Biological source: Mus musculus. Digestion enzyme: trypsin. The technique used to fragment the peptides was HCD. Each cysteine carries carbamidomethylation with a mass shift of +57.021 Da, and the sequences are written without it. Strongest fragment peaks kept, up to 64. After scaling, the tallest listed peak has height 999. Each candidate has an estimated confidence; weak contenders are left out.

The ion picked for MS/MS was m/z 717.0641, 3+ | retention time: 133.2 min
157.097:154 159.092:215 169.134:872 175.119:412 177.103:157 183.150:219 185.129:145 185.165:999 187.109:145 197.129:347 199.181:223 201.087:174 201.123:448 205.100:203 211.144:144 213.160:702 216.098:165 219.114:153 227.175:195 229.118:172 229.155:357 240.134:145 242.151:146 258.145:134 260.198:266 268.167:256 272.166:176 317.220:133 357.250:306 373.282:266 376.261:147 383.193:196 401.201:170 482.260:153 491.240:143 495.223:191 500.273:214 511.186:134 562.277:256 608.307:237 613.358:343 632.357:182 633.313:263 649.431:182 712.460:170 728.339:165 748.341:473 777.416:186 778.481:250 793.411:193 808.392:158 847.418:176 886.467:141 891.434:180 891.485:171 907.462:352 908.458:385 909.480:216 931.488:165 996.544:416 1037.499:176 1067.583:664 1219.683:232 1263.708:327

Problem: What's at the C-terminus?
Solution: Lysine [K].

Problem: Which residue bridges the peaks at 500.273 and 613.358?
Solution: The observed gap, 113.085, agrees with the residue mass of leucine or isoleucine (L/I), 113.084.

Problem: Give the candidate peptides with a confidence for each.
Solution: VLESALLCPVASMEYILLK (confidence 99%)

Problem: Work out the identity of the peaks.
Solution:
* 185.165 = a2
* 213.160 = b2
* 1067.583 = y9
* 996.544 = y8
* 613.358 = b6
* 1263.708 = y11
* 373.282 = y3
* 260.198 = y2
* 268.167 = int(PVA)
* 500.273 = b5
* 649.431 = y5
* 632.357 = y11^2
* 401.201 = int(LESA)
* 482.260 = b5-H2O
* 240.134 = int(VAS-H2O)
* 886.467 = b8
* 258.145 = int(VAS)
* 511.186 = int(SMEY)

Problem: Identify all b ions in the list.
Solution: b2, b5, b6 and b8.

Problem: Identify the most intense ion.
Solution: The ion at m/z 185.165 is a2, corresponding to the first 2 residues (VL), charge 1+, minus CO.

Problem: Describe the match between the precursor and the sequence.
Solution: The m/z calculates to 717.0598, so the error is +6.1 ppm.